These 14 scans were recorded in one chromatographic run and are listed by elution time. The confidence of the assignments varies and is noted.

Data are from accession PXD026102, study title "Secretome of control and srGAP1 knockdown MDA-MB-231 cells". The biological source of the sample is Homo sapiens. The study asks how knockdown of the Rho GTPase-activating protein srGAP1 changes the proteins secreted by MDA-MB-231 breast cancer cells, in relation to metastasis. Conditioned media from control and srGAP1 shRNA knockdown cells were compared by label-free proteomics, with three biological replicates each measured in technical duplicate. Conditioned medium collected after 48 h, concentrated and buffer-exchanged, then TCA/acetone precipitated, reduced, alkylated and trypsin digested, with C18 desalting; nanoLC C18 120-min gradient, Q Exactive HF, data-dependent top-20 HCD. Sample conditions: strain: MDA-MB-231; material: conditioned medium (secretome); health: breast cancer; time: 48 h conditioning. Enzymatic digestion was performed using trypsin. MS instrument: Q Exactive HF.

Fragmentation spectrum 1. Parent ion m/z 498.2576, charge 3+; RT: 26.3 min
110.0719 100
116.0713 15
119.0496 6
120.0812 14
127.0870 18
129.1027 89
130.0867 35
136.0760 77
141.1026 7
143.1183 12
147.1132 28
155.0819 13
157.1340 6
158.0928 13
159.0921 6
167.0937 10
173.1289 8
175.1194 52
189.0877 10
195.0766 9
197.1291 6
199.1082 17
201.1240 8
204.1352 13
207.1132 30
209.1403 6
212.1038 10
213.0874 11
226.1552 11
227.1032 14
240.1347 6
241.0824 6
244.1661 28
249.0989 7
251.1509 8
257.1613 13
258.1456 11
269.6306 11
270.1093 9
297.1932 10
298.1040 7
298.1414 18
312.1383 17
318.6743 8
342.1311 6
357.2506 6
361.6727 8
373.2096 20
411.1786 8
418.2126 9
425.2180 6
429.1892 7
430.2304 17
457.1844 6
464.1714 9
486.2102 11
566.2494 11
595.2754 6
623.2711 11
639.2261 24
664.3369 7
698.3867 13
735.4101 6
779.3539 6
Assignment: HYQH[Carbamidomethyl]VLAVDPEK
Confidence in the match: 0.65
Could also be: H[Carbamidomethyl]YQHVLAVDPEK (prob. 0.05)
The doubt is over which residue is modified.
Neutral mass: 1491.751 Da
Labelled peaks (first sequence): 147.1132: y_1 | 373.2096: y_3 | 429.1892: b_3 | 623.2711: b_4 | 312.1383: b_4^2+ | 361.6727: b_5^2+ | 418.2126: b_6^2+ | 129.1027: y_1-H2O | 130.0867: y_1-NH3 | 258.1456: y_2-H2O | 411.1786: b_3-H2O | 595.2754: a_4 | 342.1311: internal DPE | 486.2102: internal YQH[Carbamidomethyl] | 110.0719: Imm-H | 136.0760: Imm-Y

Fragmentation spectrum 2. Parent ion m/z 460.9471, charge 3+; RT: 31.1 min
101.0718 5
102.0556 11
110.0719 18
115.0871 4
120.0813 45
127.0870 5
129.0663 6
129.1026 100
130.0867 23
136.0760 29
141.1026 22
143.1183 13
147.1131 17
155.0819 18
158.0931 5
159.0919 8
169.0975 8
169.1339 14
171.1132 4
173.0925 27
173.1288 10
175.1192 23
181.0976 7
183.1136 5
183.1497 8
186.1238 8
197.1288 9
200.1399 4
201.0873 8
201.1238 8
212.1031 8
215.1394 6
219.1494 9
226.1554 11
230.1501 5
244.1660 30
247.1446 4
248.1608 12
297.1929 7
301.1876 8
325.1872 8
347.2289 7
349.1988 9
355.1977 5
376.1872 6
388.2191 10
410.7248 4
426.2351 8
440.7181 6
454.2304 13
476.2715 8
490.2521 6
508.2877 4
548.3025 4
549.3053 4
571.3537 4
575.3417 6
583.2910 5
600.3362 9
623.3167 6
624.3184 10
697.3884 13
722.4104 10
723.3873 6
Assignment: none found
Neutral mass: 1379.819 Da

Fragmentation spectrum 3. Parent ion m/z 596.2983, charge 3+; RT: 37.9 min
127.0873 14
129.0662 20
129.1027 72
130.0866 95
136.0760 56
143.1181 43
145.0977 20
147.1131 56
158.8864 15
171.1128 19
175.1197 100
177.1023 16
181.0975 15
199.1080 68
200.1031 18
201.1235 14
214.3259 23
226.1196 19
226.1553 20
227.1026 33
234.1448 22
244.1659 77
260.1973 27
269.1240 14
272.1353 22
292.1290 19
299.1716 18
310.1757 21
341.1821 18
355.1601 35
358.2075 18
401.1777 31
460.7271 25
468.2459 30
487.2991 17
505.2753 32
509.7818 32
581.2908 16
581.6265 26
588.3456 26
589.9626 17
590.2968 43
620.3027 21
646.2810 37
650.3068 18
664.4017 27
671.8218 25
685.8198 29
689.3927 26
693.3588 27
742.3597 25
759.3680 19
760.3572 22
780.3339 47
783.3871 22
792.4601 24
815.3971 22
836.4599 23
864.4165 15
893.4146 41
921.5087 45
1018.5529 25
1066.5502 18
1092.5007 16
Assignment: RDEYRTEFTTALQR via the M+1 peak
Confidence in the match: 0.90
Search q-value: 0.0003; From protein: Hepatocyte growth factor receptor (MET, P08581); Neutral mass: 1785.873 Da (M+1 peak); Order not shown by the fragments: Y4-R5, T6-E7
Labelled peaks: 175.1197: y_1 | 487.2991: y_4 | 588.3456: y_5 | 689.3927: y_6 | 836.4599: y_7 | 1066.5502: y_9 | 693.3588: y_11^2+ | 815.3971: y_13^2+ | 272.1353: b_2 | 401.1777: b_3 | 650.3068: b_10^2+ | 685.8198: b_11^2+ | 742.3597: b_12^2+ | 589.9626: prec-H2O^3+ | 590.2968: prec-NH3^3+ | 136.0760: Imm-Y

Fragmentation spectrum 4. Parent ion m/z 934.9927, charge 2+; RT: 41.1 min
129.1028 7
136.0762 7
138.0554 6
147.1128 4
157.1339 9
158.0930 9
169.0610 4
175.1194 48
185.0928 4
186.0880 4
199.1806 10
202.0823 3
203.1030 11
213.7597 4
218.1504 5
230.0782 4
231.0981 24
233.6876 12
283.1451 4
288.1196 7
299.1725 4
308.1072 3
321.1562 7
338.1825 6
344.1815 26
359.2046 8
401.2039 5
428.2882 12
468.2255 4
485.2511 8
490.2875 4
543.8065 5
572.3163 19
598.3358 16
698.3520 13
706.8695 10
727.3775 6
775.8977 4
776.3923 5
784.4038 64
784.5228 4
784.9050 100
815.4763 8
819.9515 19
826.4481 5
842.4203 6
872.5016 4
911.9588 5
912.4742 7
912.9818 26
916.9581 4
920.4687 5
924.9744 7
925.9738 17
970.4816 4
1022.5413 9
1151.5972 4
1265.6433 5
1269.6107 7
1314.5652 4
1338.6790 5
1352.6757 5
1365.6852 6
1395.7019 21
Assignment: TELLPGDRD[Carbamidomethyl]NLAIQTR
Confidence in the match: 0.25
Could also be: TELLPGD[Carbamidomethyl]RDNLAIQTR (prob. 0.10)
The doubt is over which residue is modified.
Neutral mass: 1867.971 Da
Labelled peaks (first sequence): 175.1194: y_1 | 815.4763: y_7 | 572.3163: y_9^2+ | 706.8695: y_12^2+ | 819.9515: y_14^2+ | 231.0981: b_2 | 344.1815: b_3 | 1352.6757: b_12 | 158.0930: y_1-NH3 | 1395.7019: y_12-NH3 | 698.3520: y_12-NH3^2+ | 203.1030: a_2 | 299.1725: internal NLA

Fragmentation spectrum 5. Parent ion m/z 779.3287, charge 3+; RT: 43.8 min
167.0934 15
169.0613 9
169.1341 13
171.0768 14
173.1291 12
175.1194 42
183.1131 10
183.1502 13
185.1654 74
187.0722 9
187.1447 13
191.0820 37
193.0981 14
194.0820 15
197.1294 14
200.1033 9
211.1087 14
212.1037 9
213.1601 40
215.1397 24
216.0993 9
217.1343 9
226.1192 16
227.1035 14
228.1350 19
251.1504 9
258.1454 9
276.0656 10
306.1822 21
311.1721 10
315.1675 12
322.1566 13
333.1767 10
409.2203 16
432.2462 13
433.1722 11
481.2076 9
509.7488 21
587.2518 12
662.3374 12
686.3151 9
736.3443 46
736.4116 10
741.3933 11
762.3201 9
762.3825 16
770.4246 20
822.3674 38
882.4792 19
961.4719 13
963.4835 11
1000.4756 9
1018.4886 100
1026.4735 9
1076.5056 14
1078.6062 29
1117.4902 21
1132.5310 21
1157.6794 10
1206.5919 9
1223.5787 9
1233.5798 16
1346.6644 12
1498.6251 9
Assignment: VQEGYTC[Carbamidomethyl]DC[Carbamidomethyl]FDGYH[Carbamidomethyl]LDTAK
Confidence in the match: 0.25
Could also be: VQEGYTC[Carbamidomethyl]DC[Carbamidomethyl]FDGYHLD[Carbamidomethyl]TAK (prob. 0.05)
The doubt is over which residue is modified.
Neutral mass: 2334.964 Da
Labelled peaks (first sequence): 741.3933: y_6 | 961.4719: y_8 | 1076.5056: y_9 | 1223.5787: y_10 | 1498.6251: y_12 | 228.1350: b_2 | 211.1087: b_2-NH3

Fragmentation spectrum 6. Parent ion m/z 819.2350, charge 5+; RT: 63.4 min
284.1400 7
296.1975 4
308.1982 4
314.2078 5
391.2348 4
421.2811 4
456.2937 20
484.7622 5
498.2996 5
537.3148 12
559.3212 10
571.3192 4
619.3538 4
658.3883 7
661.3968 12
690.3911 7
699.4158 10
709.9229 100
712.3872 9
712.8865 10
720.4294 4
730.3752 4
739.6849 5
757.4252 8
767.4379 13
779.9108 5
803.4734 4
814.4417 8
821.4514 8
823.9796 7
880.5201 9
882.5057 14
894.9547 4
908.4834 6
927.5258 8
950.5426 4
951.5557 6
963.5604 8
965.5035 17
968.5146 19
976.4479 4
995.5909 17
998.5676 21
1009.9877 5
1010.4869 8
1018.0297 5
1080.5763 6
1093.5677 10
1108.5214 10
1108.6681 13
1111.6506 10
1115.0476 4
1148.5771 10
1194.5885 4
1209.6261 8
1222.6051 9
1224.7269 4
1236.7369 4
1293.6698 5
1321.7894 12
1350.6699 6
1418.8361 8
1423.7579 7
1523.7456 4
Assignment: HKPWLEPTYHGIVTEN[Deamidated]DNTVLLDPPLIALDKDAPLR
Confidence in the match: 0.70
Could also be: HKPWLEPTYHGIVTENDN[Deamidated]TVLLDPPLIALDKDAPLR (prob. 0.10)
The doubt is over which residue is modified.
Neutral mass: 4091.139 Da
Labelled peaks (first sequence): 456.2937: y_4 | 571.3192: y_5 | 699.4158: y_6 | 814.4417: y_7 | 927.5258: y_8 | 998.5676: y_9 | 1111.6506: y_10 | 1224.7269: y_11 | 1321.7894: y_12 | 661.3968: y_12^2+ | 1418.8361: y_13 | 709.9229: y_13^2+ | 767.4379: y_14^2+ | 823.9796: y_15^2+ | 880.5201: y_16^2+ | 730.3752: b_12^2+ | 779.9108: b_13^2+ | 894.9547: b_15^2+ | 1009.9877: b_17^2+ | 1093.5677: b_29^3+ | 1108.5214: b_19-H2O^2+ | 284.1400: internal PW | 296.1975: internal IVT-H2O | 308.1982: internal PPL | 314.2078: internal IVT | 421.2811: internal PPLI | 1010.4869: b_17^2+ isotope

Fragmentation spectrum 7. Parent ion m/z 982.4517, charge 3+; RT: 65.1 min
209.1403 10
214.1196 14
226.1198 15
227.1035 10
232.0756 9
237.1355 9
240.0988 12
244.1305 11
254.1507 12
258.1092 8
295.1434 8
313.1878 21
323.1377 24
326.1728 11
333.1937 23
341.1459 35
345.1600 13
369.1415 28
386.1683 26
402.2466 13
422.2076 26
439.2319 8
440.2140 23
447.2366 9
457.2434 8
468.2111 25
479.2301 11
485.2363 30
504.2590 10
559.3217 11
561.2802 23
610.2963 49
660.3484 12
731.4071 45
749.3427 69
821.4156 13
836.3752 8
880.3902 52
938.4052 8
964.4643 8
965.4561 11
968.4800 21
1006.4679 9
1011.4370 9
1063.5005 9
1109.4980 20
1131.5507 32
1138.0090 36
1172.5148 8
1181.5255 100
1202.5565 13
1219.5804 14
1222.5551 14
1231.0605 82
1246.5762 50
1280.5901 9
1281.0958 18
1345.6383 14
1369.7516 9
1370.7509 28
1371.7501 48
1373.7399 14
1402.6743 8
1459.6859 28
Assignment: N[Deamidated]GVNVVSGPVFDFDYDGRC[Carbamidomethyl]DSLENLR
Confidence in the match: 0.70
Could also be: NGVN[Deamidated]VVSGPVFDFDYDGRC[Carbamidomethyl]DSLENLR (prob. 0.15)
The doubt is over which residue is modified.
From protein: Ectonucleotide pyrophosphatase/phosphodiesterase family member 1 (ENPP1, P22413); Neutral mass: 2944.333 Da
Labelled peaks (first sequence): 402.2466: y_3 | 731.4071: y_6 | 1006.4679: y_8 | 1219.5804: y_10 | 610.2963: y_10^2+ | 749.3427: y_12^2+ | 880.3902: y_14^2+ | 1011.4370: y_16^2+ | 1109.4980: y_18^2+ | 1138.0090: y_19^2+ | 1181.5255: y_20^2+ | 1231.0605: y_21^2+ | 1280.5901: y_22^2+ | 386.1683: b_4 | 485.2363: b_5 | 1202.5565: y_10-NH3 | 1172.5148: y_20-H2O^2+ | 1222.5551: y_21-NH3^2+ | 369.1415: b_4-NH3 | 468.2111: b_5-NH3 | 244.1305: a_3 | 457.2434: a_5 | 214.1196: internal VN | 254.1507: internal GPV | 313.1878: internal VNV | 1281.0958: y_22^2+ isotope

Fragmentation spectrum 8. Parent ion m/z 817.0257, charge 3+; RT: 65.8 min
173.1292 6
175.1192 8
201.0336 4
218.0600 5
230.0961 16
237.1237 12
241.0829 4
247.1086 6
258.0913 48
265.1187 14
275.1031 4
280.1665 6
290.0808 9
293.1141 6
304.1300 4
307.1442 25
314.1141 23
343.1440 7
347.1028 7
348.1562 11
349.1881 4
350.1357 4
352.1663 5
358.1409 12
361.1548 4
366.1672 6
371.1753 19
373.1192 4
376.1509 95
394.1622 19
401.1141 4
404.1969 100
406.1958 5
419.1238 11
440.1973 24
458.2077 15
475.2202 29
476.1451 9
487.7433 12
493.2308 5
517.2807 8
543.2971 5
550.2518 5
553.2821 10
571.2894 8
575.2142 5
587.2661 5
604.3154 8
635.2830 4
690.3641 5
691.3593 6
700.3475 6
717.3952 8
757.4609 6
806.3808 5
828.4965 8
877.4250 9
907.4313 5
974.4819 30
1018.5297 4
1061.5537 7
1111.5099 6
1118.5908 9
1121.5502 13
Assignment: [Formyl]-TYTVGC[Carbamidomethyl]EEC[Carbamidomethyl]TVFPC[Carbamidomethyl]LSIPC[Carbamidomethyl]K
Confidence in the match: 0.85
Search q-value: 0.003; From protein: Metalloproteinase inhibitor 1 (TIMP1, P01033); Neutral mass: 2448.055 Da; Order not shown by the fragments: T1-Y2, C6-V11, C19-K20
Labelled peaks: 307.1442: y_2 | 404.1969: y_3 | 517.2807: y_4 | 604.3154: y_5 | 717.3952: y_6 | 877.4250: y_7 | 974.4819: y_8 | 487.7433: y_8^2+ | 1121.5502: y_9 | 293.1141: b_2 | 394.1622: b_3 | 493.2308: b_4 | 550.2518: b_5 | 275.1031: b_2-H2O | 376.1509: b_3-H2O | 475.2202: b_4-H2O | 265.1187: a_2 | 366.1672: a_3 | 218.0600: internal GC[Carbamidomethyl] | 230.0961: internal PC[Carbamidomethyl]-CO | 258.0913: internal PC[Carbamidomethyl] | 290.0808: internal C[Carbamidomethyl]E | 343.1440: internal C[Carbamidomethyl]TV-H2O | 347.1028: internal GC[Carbamidomethyl]E | 361.1548: internal C[Carbamidomethyl]TV | 371.1753: internal PC[Carbamidomethyl]L | 401.1141: internal C[Carbamidomethyl]EE-H2O | 419.1238: internal C[Carbamidomethyl]EE | 458.2077: internal PC[Carbamidomethyl]LS | 476.1451: internal GC[Carbamidomethyl]EE | 571.2894: internal PC[Carbamidomethyl]LSI

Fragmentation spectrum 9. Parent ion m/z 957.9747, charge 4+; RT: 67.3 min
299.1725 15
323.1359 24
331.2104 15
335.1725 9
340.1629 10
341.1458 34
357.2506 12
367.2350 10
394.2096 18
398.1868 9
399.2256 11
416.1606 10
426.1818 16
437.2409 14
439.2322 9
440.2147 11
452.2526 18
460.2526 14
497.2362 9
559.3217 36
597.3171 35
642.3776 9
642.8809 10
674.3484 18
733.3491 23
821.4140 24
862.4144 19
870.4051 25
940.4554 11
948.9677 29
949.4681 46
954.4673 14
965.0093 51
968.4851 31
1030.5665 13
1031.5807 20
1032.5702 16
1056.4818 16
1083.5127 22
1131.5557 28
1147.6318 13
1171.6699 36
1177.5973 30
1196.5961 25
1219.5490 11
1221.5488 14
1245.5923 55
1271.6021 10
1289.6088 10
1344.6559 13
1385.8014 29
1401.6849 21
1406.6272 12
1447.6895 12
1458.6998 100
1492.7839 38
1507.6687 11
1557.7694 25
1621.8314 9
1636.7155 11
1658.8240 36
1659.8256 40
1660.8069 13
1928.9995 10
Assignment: LID[Carbamidomethyl]ALESHHDTWPPAC[Carbamidomethyl]PPLEPAKLEEIDGFFAR
Confidence in the match: 0.20
Could also be: [Carbamidomethyl]-LIDALESHHDTWPPAC[Carbamidomethyl]PPLEPAKLEEIDGFFAR (prob. 0.05)
The doubt is over which residue is modified.
Neutral mass: 3827.870 Da
Labelled peaks (first sequence): 597.3171: y_5 | 954.4673: y_8 | 1083.5127: y_9 | 1196.5961: y_10 | 1492.7839: y_13 | 1621.8314: y_14 | 1928.9995: y_17 | 965.0093: y_17^2+ | 1177.5973: y_21^2+ | 399.2256: b_3 | 1289.6088: b_11 | 452.2526: b_4-H2O | 1271.6021: b_11-H2O | 426.1818: internal PPAC[Carbamidomethyl] | 437.2409: internal PPLE

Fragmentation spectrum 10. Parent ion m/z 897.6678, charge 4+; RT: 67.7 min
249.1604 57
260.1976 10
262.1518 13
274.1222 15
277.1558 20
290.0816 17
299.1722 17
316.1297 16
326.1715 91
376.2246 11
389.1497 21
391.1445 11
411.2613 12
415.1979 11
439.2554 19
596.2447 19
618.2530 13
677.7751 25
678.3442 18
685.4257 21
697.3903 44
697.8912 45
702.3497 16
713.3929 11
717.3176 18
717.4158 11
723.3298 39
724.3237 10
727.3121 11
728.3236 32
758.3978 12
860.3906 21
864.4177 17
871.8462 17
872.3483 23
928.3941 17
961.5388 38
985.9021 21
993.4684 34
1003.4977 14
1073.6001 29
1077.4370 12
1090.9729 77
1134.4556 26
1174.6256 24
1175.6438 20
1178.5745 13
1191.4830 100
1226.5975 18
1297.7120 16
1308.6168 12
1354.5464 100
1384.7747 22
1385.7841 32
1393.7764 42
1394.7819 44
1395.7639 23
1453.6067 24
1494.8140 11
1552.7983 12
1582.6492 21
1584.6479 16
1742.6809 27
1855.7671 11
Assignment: LYVSSQWEVSQVPLDLC[Carbamidomethyl]EVYGGGC[Carbamidomethyl]HGC[Carbamidomethyl]LMSR via the M+1 peak
Confidence in the match: 0.95
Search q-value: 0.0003; From protein: Semaphorin-7A (SEMA7A, O75326); Neutral mass: 3586.642 Da (M+1 peak); Order not shown by the fragments: L1-Y2, S4-Q6, V9-V12, P13-L14, G23-C24, G26-M29, S30-R31
Labelled peaks: 262.1518: y_2 | 723.3298: y_6 | 860.3906: y_7 | 1077.4370: y_9 | 1134.4556: y_10 | 1191.4830: y_11 | 596.2447: y_11^2+ | 1354.5464: y_12 | 677.7751: y_12^2+ | 1453.6067: y_13 | 727.3121: y_13^2+ | 1582.6492: y_14 | 1742.6809: y_15 | 871.8462: y_15^2+ | 1855.7671: y_16 | 928.3941: y_16^2+ | 985.9021: y_17^2+ | 1090.9729: y_19^2+ | 277.1558: b_2 | 376.2246: b_3 | 678.3442: b_6 | 864.4177: b_7 | 993.4684: b_8 | 249.1604: a_2 | 274.1222: internal LC[Carbamidomethyl] | 290.0816: internal C[Carbamidomethyl]E | 316.1297: internal WE | 326.1715: internal PLD | 389.1497: internal DLC[Carbamidomethyl] | 415.1979: internal WEV | 439.2554: internal PLDL | 728.3236: internal PLDLC[Carbamidomethyl]E | 872.3483: y_15^2+ isotope

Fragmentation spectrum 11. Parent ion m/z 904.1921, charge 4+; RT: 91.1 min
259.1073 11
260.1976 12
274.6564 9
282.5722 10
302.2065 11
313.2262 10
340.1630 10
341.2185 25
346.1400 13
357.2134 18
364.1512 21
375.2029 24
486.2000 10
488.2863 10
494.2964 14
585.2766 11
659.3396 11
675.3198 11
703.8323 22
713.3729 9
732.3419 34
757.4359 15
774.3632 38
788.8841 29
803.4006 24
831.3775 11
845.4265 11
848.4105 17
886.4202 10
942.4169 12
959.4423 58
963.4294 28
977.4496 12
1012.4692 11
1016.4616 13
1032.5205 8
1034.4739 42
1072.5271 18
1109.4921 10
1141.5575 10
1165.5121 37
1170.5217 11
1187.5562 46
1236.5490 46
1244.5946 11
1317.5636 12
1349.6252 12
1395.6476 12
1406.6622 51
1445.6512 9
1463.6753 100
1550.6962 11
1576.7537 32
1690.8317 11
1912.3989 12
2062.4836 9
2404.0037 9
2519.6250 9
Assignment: KLDTNSDGQLDFSEFLNLIGGLAMAC[Carbamidomethyl]H[Carbamidomethyl]DSFLK
Confidence in the match: 0.60
Could also be: KLDTNSDGQLDFSEFLNLIGGLAMAC[Carbamidomethyl]HD[Carbamidomethyl]SFLK (prob. 0.15)
The doubt is over which residue is modified.
Neutral mass: 3612.739 Da
Labelled peaks (first sequence): 260.1976: y_2 | 494.2964: y_4 | 803.4006: y_6 | 963.4294: y_7 | 1034.4739: y_8 | 1165.5121: y_9 | 1236.5490: y_10 | 1349.6252: y_11 | 675.3198: y_11^2+ | 1406.6622: y_12 | 703.8323: y_12^2+ | 1463.6753: y_13 | 732.3419: y_13^2+ | 1576.7537: y_14 | 788.8841: y_14^2+ | 845.4265: y_15^2+ | 1032.5205: y_18^2+ | 357.2134: b_3 | 659.3396: b_6 | 774.3632: b_7 | 831.3775: b_8 | 959.4423: b_9 | 1072.5271: b_10 | 1187.5562: b_11 | 1550.6962: b_14 | 1016.4616: y_8-H2O | 942.4169: b_9-NH3 | 1170.5217: b_11-NH3 | 585.2766: b_11-H2O^2+ | 341.2185: internal LNL | 346.1400: internal FSE-H2O | 364.1512: internal FSE | 375.2029: internal FLN | 488.2863: internal FLNL

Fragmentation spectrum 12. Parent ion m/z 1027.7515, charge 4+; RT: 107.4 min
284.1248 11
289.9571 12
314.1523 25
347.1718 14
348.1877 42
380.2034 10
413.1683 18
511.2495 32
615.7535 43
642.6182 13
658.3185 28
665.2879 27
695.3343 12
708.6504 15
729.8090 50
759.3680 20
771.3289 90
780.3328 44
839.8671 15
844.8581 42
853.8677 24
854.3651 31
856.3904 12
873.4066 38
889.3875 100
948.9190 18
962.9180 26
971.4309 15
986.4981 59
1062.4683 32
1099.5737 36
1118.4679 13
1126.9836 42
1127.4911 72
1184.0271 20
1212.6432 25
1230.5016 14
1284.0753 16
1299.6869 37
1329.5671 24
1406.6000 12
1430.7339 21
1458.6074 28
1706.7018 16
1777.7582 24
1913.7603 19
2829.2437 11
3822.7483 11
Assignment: PE[Carbamidomethyl]EVHHGEEEVETFAFQAEIAQLMSLIINTFYSNK
Confidence in the match: 0.40
Could also be: [Carbamidomethyl]-PEEVHHGEEEVETFAFQAEIAQLMSLIINTFYSNK (prob. 0.20)
The doubt is over which residue is modified.
Neutral mass: 4106.977 Da
Labelled peaks (first sequence): 348.1877: y_3 | 511.2495: y_4 | 658.3185: y_5 | 759.3680: y_6 | 873.4066: y_7 | 986.4981: y_8 | 1099.5737: y_9 | 1212.6432: y_10 | 1299.6869: y_11 | 1430.7339: y_12 | 284.1248: b_2 | 413.1683: b_3 | 1230.5016: b_10 | 615.7535: b_10^2+ | 1329.5671: b_11 | 665.2879: b_11^2+ | 1458.6074: b_12 | 729.8090: b_12^2+ | 780.3328: b_13^2+ | 1706.7018: b_14 | 853.8677: b_14^2+ | 1777.7582: b_15 | 889.3875: b_15^2+ | 962.9180: b_16^2+ | 1062.4683: b_18^2+ | 708.6504: b_18^3+ | 1126.9836: b_19^2+ | 856.3904: y_7-NH3 | 771.3289: b_13-H2O^2+ | 844.8581: b_14-H2O^2+ | 1118.4679: b_19-NH3^2+ | 347.1718: internal AFQ | 854.3651: b_14^2+ isotope | 1127.4911: b_19^2+ isotope

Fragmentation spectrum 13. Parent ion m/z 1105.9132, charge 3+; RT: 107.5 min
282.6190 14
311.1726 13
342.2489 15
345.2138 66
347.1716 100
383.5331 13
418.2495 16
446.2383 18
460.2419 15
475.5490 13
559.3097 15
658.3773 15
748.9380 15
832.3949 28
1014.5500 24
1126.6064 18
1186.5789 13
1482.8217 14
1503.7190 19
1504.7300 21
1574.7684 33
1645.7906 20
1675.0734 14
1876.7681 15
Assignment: AQFVPLPVSVSVEFAVAATDC[Carbamidomethyl]IAK[Formyl]EVVDPTK
Confidence in the match: 0.40
Neutral mass: 3314.718 Da
Labelled peaks: 345.2138: y_3 | 460.2419: y_4 | 559.3097: y_5 | 658.3773: y_6 | 1014.5500: y_9 | 1503.7190: y_13 | 1574.7684: y_14 | 1645.7906: y_15 | 347.1716: b_3 | 446.2383: b_4 | 1482.8217: b_14-H2O | 1504.7300: y_13 isotope

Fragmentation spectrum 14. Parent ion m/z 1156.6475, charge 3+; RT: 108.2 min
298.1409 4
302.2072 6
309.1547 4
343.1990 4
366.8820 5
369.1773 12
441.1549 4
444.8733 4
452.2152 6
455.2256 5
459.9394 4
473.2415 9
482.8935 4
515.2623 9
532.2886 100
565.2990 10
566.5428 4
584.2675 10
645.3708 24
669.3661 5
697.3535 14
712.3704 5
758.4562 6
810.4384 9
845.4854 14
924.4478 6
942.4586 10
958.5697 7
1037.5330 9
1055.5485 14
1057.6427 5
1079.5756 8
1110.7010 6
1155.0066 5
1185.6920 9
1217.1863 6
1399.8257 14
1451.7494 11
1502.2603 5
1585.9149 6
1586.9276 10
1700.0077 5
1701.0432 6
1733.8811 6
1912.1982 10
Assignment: VMLEPAAETIP[Oxidation]QTQEIISVTLQVLSLLPPYR via the M+2 peak
Confidence in the match: 0.90
From protein: Transcobalamin-2 (TCN2, P20062); Neutral mass: 3466.921 Da (M+2 peak); Order not shown by the fragments: V1-E4, P5-A7, E8-T9, P11-I17, S18-V19, T20-L21, P28-R31
Labelled peaks: 532.2886: y_4 | 645.3708: y_5 | 758.4562: y_6 | 845.4854: y_7 | 958.5697: y_8 | 1057.6427: y_9 | 1185.6920: y_10 | 1399.8257: y_12 | 1585.9149: y_14 | 473.2415: b_4 | 712.3704: b_7 | 942.4586: b_9 | 1055.5485: b_10 | 515.2623: y_4-NH3 | 455.2256: b_4-H2O | 924.4478: b_9-H2O | 1037.5330: b_10-H2O | 298.1409: internal EPA | 343.1990: internal TLQ | 369.1773: internal EPAA | 1586.9276: y_14 isotope